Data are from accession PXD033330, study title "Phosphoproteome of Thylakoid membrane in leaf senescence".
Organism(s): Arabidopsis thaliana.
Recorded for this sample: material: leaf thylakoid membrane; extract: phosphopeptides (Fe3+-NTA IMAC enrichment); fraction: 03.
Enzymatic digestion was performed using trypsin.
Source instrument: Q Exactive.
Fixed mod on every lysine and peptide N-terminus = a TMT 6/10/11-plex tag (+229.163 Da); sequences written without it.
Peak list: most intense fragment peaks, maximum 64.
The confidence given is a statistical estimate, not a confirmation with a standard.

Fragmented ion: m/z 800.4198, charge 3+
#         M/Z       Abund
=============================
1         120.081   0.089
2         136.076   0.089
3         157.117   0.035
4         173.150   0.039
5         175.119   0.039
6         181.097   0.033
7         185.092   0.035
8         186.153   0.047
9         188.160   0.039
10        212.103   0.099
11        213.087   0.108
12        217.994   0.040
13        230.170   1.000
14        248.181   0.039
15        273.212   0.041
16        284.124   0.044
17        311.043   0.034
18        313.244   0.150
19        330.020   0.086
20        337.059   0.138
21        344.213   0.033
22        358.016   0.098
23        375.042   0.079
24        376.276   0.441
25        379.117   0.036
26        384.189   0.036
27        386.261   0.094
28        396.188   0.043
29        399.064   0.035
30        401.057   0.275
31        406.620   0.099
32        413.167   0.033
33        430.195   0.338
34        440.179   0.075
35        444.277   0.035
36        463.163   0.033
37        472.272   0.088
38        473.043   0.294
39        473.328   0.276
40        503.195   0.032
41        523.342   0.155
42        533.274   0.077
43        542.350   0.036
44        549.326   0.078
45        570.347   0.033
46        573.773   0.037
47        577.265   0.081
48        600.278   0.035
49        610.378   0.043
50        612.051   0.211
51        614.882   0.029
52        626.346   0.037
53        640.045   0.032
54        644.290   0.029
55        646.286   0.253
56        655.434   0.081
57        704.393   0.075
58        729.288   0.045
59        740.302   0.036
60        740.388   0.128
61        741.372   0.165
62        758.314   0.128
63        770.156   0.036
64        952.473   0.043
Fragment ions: 376.276 = y1 +K | 473.328 = y2 +P | 344.213 = b1 +N | 472.272 = b2 +Q | 626.346 = b4 +PG | 740.388 = b5 +N | 542.350 = y3-H3PO4 | 655.434 = y4-H3PO4 | 444.277 = a2 | 230.170 = whole tag
Top hit: NQPGNPNPDAEVIALS[+79.9663]PK
Confidence: good
Monoisotopic mass: 2398.2299 Da; Precursor mass error: +3.2 ppm